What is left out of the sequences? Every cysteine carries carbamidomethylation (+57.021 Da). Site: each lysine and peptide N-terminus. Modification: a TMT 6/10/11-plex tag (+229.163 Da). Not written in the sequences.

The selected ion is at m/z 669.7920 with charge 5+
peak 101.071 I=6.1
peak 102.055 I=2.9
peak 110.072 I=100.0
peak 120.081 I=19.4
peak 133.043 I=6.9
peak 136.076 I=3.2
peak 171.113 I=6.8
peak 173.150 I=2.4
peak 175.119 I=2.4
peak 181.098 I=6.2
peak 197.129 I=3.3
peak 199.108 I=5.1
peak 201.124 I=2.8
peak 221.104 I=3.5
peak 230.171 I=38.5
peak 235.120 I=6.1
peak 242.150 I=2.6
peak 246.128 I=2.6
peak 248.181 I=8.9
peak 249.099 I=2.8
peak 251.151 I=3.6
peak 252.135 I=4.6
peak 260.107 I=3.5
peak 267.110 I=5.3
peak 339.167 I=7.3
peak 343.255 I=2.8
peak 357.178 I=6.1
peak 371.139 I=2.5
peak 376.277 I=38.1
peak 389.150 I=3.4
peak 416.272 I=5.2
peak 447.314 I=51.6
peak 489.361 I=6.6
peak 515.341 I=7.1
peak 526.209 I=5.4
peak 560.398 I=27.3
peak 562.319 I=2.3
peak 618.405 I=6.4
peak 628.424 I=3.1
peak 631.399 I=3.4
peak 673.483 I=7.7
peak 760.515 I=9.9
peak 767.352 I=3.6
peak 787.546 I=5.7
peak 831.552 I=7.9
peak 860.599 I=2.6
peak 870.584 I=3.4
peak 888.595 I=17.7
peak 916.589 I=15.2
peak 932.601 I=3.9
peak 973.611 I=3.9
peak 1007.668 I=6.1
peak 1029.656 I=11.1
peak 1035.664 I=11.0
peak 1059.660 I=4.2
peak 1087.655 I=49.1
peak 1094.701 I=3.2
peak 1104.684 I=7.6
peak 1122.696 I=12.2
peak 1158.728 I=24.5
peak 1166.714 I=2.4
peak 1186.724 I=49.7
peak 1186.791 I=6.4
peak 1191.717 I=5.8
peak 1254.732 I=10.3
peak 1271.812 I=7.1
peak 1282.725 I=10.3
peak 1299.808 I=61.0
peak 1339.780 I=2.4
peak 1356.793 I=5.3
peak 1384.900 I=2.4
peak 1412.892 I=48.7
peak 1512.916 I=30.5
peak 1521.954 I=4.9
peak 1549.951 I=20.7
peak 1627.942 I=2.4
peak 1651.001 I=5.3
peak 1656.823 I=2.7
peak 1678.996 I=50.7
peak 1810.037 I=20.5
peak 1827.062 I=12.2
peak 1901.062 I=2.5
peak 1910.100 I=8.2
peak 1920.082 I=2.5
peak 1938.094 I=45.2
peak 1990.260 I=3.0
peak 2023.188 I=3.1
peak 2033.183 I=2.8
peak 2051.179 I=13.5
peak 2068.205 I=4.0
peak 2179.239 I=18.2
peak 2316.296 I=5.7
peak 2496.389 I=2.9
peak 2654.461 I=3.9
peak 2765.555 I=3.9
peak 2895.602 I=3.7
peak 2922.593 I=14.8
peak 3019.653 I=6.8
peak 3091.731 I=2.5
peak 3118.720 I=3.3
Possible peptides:
#1 LTKDGNVLLHEMQIQHPTASLIAK, almost certain, 99%
Molecular formula: C141[13C]12H257N36[15N]3O41S
Mass error: -0.7 ppm
Explained intensity: 75%
Bonds covered: 21 of 23
Protein match: T-complex protein 1 subunit zeta (CCT6A, P40227)
Location: 56-79
Taxon: Homo sapiens
Neutral mass: 3343.924 Da
Residues whose order the peaks leave open: T2-D4
Interpreted peaks: [(101.071, "imm Q"), (102.055, "imm E"), (110.072, "imm H"), (171.113, "internal PT-CO"), (181.098, "internal PT-H2O"), (199.108, "internal PT"), (201.124, "internal SL"), (230.171, "intact tag"), (235.120, "internal HP"), (242.150, "internal QI"), (249.099, "internal HE-H2O"), (251.151, "internal LH"), (260.107, "internal MQ"), (267.110, "internal HE"), (343.255, "b1+"), (357.178, "internal PTAS"), (371.139, "internal EMQ-H2O"), (376.277, "y1+"), (389.150, "internal EMQ"), (447.314, "y2+"), (526.209, "internal HEMQ"), (560.398, "y3+"), (673.483, "y4+"), (760.515, "y5+"), (831.552, "y6+"), (888.595, "a4+"), (916.589, "b4+"), (932.601, "y7+"), (973.611, "b5+"), (1029.656, "y8+"), (1059.660, "a6+"), (1087.655, "b6+"), (1158.728, "a7+"), (1166.714, "y9+"), (1186.724, "b7+"), (1271.812, "a8+"), (1299.808, "b8+"), (1384.900, "a9+"), (1412.892, "b9+"), (1521.954, "a10+"), (1549.951, "b10+"), (1651.001, "a11+"), (1678.996, "b11+"), (1810.037, "b12+"), (1910.100, "a13+"), (1920.082, "b13-H2O+"), (1938.094, "b13+"), (2023.188, "a14+"), (2033.183, "b14-H2O+"), (2051.179, "b14+"), (2179.239, "b15+"), (2316.296, "b16+"), (2496.389, "b18-H2O+"), (2654.461, "b20-H2O+")]

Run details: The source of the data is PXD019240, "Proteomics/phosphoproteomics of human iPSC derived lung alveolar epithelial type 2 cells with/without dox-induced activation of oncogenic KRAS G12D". The sample was taken from Homo sapiens. Sample details: strain: iPSC line with NKX2-1 GFP and SFTPC tdTomato reporters; material: iPSC-derived alveolar epithelial type 2 cells; genotype: doxycycline-inducible KRAS G12D in AAVS1; extract: whole proteome; tmt mix: doxycycline vs vehicle. Enzyme used for proteolysis: trypsin. Tandem mass spectra were obtained on Q Exactive HF-X. Peaks come from MaxQuant's processed lists, in which most multiply charged fragments are given as 1+.